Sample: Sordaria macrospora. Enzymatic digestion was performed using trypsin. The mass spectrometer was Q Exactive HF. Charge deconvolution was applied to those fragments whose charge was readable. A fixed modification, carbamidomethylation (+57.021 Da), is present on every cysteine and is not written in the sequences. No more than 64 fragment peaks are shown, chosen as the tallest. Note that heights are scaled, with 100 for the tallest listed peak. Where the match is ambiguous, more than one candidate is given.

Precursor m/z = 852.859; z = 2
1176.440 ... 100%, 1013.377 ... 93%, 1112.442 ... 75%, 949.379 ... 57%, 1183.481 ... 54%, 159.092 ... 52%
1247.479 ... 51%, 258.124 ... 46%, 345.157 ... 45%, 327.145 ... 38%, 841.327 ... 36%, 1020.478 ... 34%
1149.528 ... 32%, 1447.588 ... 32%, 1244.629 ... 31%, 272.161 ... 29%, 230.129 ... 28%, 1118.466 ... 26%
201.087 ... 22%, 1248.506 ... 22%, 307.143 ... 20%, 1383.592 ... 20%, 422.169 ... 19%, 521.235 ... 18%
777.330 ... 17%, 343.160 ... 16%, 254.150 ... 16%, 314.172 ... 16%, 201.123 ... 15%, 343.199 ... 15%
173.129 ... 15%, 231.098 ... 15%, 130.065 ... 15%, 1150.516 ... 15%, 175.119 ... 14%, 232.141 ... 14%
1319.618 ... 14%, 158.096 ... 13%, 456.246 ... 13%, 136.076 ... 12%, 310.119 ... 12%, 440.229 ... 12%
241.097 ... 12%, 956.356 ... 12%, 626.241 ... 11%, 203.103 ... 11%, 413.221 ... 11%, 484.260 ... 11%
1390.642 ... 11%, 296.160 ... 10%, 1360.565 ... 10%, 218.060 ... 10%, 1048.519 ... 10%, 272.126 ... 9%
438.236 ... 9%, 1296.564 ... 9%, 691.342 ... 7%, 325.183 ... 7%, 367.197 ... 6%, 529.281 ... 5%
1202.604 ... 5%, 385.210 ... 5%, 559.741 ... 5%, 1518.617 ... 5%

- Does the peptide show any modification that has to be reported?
  Yes, it has oxidation on M12.

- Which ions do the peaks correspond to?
  y10	1176.440
y9	1013.377
y10-CH4SO	1112.442
y9-CH4SO	949.379
y11-CH4SO	1183.481
Imm-W	159.092
y11	1247.479
b2	258.124
b3	345.157
b3-H2O	327.145
y7	841.327
y13	1447.588
int(ASL)	272.161
a2	230.129
y13-CH4SO	1383.592
y7-CH4SO	777.330
int(ASL-H2O)	254.150
int(SL)	201.123
int(ASLA)	343.199
int(SL-CO)	173.129
y1	175.119
Imm-Y	136.076
b4-H2O	440.229
y8	956.356
y5	626.241
y12	1360.565
y12-CH4SO	1296.564
b5	529.281
y14	1518.617

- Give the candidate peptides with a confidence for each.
  1. WASLAYGDSQCM(ox)GSR	99%

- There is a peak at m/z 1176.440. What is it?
  m/z 1176.440 corresponds to y10, i.e. the last 10 residues (YGDSQCMGSR), charge 1+.